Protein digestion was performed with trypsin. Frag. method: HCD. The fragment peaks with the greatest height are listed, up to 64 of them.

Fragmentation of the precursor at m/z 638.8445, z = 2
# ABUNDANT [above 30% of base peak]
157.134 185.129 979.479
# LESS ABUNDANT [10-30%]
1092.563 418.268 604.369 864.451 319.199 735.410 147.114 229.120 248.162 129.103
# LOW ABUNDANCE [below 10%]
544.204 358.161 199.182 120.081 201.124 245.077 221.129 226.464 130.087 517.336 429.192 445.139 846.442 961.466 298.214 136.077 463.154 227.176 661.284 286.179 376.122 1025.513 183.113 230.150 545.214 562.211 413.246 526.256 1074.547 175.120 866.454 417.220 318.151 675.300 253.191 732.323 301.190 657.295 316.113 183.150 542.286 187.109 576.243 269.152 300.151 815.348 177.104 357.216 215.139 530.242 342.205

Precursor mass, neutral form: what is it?
Take the m/z, subtract 1.00728, multiply what remains by 2, and you get 1275.674 Da.

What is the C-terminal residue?
Lysine, K.

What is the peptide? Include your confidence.
ALLDEMSVVATK (confidence 0.99)

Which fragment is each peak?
{"y1-H2O": 129.103, "y1-NH3": 130.087, "y1": 147.114, "a2": 157.134, "b2": 185.129, "int. SV": 187.109, "int. LL-CO": 199.182, "int. LD-CO": 201.124, "int. LL": 227.176, "int. LD": 229.120, "y2-H2O": 230.150, "int. DE": 245.077, "y2": 248.162, "int. SVV": 286.179, "b3": 298.214, "y3-H2O": 301.190, "int. MSV": 318.151, "y3": 319.199, "int. LLD": 342.205, "int. SVVA": 357.216, "int. LDE": 358.161, "int. DEM": 376.122, "b4": 413.246, "int. MSVV": 417.220, "y4": 418.268, "int. DEMS": 463.154, "y5": 517.336, "b5": 542.286, "y6": 604.369, "y7": 735.410, "y8-H2O": 846.442, "y8": 864.451, "y9-H2O": 961.466, "y9": 979.479, "y10-H2O": 1074.547, "y10": 1092.563}

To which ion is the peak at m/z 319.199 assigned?
The m/z 319.199 peak is y3, meaning the last 3 residues (ATK), charge 1+.

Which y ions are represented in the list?
y1, y2, y3, y4, y5, y6, y7, y8, y9 and y10.

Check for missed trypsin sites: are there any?
Zero missed sites.